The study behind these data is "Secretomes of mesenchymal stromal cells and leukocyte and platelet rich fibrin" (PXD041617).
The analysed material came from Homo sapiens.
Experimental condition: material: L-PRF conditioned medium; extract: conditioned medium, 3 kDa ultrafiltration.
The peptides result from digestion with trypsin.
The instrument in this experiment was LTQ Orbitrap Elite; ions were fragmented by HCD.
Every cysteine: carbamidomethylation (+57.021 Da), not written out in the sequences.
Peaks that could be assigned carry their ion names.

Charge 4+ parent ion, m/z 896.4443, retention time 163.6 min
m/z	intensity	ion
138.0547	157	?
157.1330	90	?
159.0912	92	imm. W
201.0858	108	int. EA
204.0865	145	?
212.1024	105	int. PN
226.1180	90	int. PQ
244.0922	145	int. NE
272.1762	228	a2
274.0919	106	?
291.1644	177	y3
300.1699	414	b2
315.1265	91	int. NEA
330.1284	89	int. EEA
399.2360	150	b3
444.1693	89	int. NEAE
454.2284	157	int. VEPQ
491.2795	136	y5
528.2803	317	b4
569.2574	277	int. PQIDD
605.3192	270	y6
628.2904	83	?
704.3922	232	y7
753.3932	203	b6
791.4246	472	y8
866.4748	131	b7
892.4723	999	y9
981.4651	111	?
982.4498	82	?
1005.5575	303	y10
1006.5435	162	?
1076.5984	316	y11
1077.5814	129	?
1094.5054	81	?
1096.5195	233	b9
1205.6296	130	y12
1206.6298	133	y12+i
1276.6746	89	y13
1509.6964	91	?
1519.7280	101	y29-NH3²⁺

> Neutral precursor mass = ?
Subtract 1.00728 from the m/z and multiply the result by 4: 3581.748 Da.

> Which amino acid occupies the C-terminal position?
Residue: lysine (K).

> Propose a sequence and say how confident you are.
1. WLVEPQIDDPNSNLEEAINEAEAITSVNSLGSK (prob. 99%)

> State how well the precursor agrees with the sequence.
From the calculated m/z, 896.4416, an error of +3.0 ppm follows.